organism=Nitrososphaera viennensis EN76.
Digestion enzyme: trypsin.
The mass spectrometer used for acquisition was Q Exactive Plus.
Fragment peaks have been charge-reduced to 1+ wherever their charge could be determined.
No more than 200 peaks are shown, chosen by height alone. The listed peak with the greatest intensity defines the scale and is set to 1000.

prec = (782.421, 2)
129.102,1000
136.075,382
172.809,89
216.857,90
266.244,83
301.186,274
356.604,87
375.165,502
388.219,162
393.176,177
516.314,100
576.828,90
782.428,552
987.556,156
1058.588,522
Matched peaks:
* 301.186 = y3
* 388.219 = y4
* 516.314 = y5
* 987.556 = y10
* 1058.588 = y11
* 393.176 = b4
* 129.102 = y1-H2O
* 375.165 = b4-H2O
* 136.075 = imm. Y
First choice: AGYTIADGISVKSPGK
Confidence: 0.90
Modified residues: none
Chemical formula: C69H114N18O23
Theoretical neutral mass: 1562.8304 Da
Share of listed intensity explained: 77%
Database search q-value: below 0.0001
Protein: threonine ammonia-lyase (ilvA, A0A060HEX9)
Protein positions: 237-252
Order not fixed by the main ion series: A1-T4, D7-V11, P14-K16